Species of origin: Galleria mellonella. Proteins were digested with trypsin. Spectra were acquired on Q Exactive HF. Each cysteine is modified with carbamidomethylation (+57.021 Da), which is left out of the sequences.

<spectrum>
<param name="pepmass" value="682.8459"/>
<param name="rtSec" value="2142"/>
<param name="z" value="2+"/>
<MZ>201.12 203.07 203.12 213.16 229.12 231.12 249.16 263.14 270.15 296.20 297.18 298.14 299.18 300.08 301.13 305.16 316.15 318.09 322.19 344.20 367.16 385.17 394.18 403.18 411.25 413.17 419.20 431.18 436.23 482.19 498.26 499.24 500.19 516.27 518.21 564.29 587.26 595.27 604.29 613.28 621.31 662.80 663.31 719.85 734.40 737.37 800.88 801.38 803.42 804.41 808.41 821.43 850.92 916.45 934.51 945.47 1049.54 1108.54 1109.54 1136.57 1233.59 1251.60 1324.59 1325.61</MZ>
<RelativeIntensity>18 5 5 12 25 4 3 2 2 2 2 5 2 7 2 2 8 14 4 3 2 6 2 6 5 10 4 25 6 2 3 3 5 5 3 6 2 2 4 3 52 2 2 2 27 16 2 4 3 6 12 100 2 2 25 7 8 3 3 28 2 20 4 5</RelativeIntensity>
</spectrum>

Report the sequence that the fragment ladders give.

The uncharged mass of the precursor at m/z 682.8459 (2+) is 1363.677 Da.

Starting from water plus a proton (19.018), the y series reads from the C-terminus:
y2 322.19: +303.17 = a gap consistent with F + R
y3 436.23: +114.04 = N
y4 564.29: +128.06 = Q
y5 621.31: +57.02 = G
y6 734.40: +113.09 = L/I
y7 821.43: +87.03 = S
y8 934.51: +113.08 = L/I
y9 1049.54: +115.03 = D
y10 1136.57: +87.03 = S
y11 1251.60: +115.03 = D
From the final y ion to the full peptide (MH+): 113.08 = L/I

From a start of one proton (1.007), the b ions read from the N-terminal end:
b2 229.12: +228.11 = a gap consistent with D + L/I, or E + V, or M + P
b3 316.15: +87.03 = S
b4 431.18: +115.03 = D

Combined: LDSDLSLGQN[gap 303.17]. These steps give only the mass of each gap. Each L may be isoleucine.

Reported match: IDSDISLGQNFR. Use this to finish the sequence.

303.17 Da is FR, whose residues add up to 303.170.
Peptide mass: 1363.673 Da (calculated).

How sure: 99%
Peaks accounted for: 201.12 -> a2, 203.07 -> internal-DS, 229.12 -> b2, 298.14 -> b3-H2O, 300.08 -> internal-DSD-H2O, 305.16 -> y2-NH3, 316.15 -> b3, 318.09 -> internal-DSD, 322.19 -> y2, 403.18 -> a4, 413.17 -> b4-H2O, 419.20 -> y3-NH3, 431.18 -> b4, 436.23 -> y3, 516.27 -> y9-H2O²⁺, 564.29 -> y4, 604.29 -> y5-NH3, 613.28 -> b6-H2O, 621.31 -> y5, 734.40 -> y6, 803.42 -> y7-H2O, 804.41 -> y7-NH3, 821.43 -> y7, 934.51 -> y8, 1049.54 -> y9, 1136.57 -> y10, 1233.59 -> y11-H2O, 1251.60 -> y11